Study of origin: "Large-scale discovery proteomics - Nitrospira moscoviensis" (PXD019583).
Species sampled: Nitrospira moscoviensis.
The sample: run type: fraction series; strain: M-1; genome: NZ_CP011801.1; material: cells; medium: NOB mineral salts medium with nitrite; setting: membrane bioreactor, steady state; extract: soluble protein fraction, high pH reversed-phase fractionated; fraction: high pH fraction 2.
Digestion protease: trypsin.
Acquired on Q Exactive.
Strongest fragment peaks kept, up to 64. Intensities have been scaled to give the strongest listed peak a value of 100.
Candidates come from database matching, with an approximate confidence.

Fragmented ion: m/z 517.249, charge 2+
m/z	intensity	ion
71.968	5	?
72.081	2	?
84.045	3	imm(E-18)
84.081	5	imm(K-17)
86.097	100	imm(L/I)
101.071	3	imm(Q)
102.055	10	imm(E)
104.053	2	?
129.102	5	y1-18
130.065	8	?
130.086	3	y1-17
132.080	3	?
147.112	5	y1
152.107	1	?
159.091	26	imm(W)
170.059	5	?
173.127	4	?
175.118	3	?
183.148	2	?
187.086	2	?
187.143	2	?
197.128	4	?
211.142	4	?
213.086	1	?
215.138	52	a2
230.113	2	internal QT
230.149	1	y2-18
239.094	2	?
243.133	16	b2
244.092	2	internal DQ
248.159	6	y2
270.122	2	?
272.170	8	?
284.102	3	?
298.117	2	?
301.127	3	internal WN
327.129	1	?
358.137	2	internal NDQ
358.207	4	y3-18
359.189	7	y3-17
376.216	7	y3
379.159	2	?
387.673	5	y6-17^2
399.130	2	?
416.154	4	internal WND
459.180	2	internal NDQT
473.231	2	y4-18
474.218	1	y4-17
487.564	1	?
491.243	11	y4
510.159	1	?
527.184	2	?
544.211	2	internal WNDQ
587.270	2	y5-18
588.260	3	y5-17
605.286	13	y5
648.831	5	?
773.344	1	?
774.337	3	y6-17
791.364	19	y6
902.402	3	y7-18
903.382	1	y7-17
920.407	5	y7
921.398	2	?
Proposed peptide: LEWNDQTK (0.99)
Theoretical neutral mass: 1032.4876 Da
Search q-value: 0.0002
Protein match: Putative Nitrite oxidoreductase, membrane subunit (NITMOv2_3624, A0A0K2GGE5)
Position in protein: 102-109
Taxon: Nitrospira moscoviensis